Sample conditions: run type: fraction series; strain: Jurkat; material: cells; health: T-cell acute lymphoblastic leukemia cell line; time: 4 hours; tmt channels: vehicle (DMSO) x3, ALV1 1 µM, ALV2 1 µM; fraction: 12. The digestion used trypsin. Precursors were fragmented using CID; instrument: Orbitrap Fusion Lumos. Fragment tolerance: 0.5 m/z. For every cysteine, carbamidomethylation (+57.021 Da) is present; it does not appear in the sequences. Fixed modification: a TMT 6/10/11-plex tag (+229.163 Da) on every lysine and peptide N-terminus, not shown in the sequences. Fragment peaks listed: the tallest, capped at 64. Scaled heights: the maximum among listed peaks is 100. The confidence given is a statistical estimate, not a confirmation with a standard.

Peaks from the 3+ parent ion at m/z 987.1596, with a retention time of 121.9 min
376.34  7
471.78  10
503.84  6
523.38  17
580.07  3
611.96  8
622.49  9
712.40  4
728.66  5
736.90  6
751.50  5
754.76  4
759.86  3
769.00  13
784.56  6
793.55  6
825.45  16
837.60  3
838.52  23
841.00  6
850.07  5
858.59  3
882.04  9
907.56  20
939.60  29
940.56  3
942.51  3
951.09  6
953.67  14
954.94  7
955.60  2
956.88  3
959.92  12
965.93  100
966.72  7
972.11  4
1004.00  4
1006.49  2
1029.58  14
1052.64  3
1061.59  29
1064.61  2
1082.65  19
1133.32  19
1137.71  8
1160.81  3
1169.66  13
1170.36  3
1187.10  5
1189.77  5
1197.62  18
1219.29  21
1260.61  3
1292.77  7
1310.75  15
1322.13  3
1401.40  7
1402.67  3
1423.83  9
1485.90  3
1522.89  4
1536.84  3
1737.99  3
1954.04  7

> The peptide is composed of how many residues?
23 residues.

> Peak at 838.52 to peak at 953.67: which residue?
gap=115.15; residue=aspartate (D); residue mass=115.03

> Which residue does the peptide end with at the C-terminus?
K, lysine.

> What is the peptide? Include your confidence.
SSRPSM(ox)DSEGGSLLLDEDSEVFK
Certainty: very high, 99%

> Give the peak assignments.
503.84: b7++
523.38: y2
611.96: b9++
622.49: y3
751.50: y4
769.00: y11++ or b13++
825.45: b14++
838.52: y5
841.00: y13++
882.04: b15++ or y22+++
939.60: b16++
953.67: y6
1004.00: b17++
1006.49: b7
1052.64: b18-H2O++
1061.59: b18++
1064.61: y7-H2O
1082.65: y7
1169.66: b20++
1197.62: y8
1219.29: b21++
1310.75: y9
1322.13: y22++
1423.83: y10
1737.99: y14
1954.04: y16